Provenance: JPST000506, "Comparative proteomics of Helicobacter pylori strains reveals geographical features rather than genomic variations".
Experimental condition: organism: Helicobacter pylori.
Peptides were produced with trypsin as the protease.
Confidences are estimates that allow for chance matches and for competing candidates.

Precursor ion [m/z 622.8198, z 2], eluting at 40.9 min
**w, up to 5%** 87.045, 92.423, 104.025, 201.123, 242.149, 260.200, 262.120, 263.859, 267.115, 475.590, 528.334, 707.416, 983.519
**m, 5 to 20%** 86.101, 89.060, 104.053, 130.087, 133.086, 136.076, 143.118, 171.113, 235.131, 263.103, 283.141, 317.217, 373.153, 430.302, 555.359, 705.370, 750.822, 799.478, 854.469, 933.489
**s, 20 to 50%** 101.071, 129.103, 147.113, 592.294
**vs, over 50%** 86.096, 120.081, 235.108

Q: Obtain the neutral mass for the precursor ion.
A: Applying (m/z − 1.00728) × 2 yields 1243.625 Da.

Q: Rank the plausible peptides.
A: DFQFNYLGIK (99%)

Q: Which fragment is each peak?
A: 86.10: immonium L/I, 101.07: immonium Q, 120.08: immonium F, 129.10: y1-H2O, 130.09: y1-NH3, 136.08: immonium Y, 143.12: int. LG-CO, 147.11: y1, 171.11: int. LG, 235.11: a2, 260.20: y2, 262.12: int. FN, 263.10: b2, 317.22: y3, 373.15: b3-H2O, 430.30: y4, 707.42: y6, 854.47: y7

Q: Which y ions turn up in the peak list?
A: y1, y2, y3, y4, y6 and y7.

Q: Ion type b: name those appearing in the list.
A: b2.